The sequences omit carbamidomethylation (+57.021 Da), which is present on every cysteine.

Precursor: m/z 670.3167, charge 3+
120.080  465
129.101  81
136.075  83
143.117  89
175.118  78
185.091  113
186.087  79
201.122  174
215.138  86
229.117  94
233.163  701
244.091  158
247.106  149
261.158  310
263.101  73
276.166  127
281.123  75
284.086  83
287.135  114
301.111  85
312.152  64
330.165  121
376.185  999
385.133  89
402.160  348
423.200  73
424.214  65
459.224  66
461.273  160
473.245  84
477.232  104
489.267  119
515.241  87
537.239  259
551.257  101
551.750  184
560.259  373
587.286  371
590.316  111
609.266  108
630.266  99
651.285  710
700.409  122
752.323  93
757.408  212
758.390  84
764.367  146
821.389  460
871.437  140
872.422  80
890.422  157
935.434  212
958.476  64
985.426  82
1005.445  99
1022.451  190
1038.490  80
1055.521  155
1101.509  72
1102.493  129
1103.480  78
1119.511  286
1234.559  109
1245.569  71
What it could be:
  LFDITGQDPSNGLNNM[Oxidation]TR [0.99]
Calculated monoisotopic mass: 2007.9320 Da | Precursor error: -1.9 ppm | Matched intensity: 83% | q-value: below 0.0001 | Species: Caenorhabditis elegans | Order not shown by the fragments: L1-F2, G6-D8
Identified fragments: 175.12 -> y1 +R, 276.17 -> y2 +T, 423.20 -> y3 +M[Oxidation], 537.24 -> y4 +N, 651.29 -> y5 +N, 764.37 -> y6 +L, 821.39 -> y7 +G, 935.43 -> y8 +N, 1022.45 -> y9 +S, 1119.51 -> y10 +P, 560.26 -> y10++, 261.16 -> b2 +LF, 376.19 -> b3 +D, 489.27 -> b4 +I, 590.32 -> b5 +T, 890.42 -> b8 +GQD, 1245.57 -> b12, 473.25 -> y4-CH4SO, 587.29 -> y5-CH4SO, 871.44 -> y8-CH4SO, 1005.45 -> y9-NH3, 1055.52 -> y10-CH4SO, 1101.51 -> y10-H2O, 1102.49 -> y10-NH3, 551.26 -> y10-H2O++, 551.75 -> y10-NH3++, 609.27 -> y11-NH3++, 752.32 -> y14-NH3++, 233.16 -> a2, 461.27 -> a4, 185.09 -> int. PS, 186.09 -> int. GQ, 201.12 -> int. DI-CO, 215.14 -> int. IT, 229.12 -> int. DI, 244.09 -> int. QD, 263.10 -> int. FD, 287.14 -> int. TGQ, 301.11 -> int. GQD, 312.15 -> int. DIT-H2O, 330.17 -> int. DIT, 402.16 -> int. TGQD, 477.23 -> int. FDIT, 120.08 -> imm. F

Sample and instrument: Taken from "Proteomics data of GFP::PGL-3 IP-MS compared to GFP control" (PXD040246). Sample species: Caenorhabditis elegans. Conditions of this sample: material: embryos; treatment: heat stress (26 °C); extract: GFP-Trap immunoprecipitation. Proteolysis: trypsin. Spectra were acquired by HCD fragmentation; the instrument was Orbitrap Exploris 480.